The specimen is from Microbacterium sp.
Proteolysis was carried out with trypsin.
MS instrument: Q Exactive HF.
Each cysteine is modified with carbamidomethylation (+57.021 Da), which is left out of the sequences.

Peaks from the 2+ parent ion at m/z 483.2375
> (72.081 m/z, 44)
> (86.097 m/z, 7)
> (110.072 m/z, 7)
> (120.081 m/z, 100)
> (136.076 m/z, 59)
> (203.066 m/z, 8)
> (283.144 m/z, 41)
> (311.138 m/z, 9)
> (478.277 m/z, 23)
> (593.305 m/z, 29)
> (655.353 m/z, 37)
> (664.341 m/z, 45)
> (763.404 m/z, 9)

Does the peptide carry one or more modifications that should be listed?
No modifications to list.

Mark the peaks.
478.28 (y4), 593.31 (y5), 664.34 (y6), 763.40 (y7), 203.07 (b2), 72.08 (immonium V), 120.08 (immonium F)

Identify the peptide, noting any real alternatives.
SDVADFVGR
Reliability: 0.99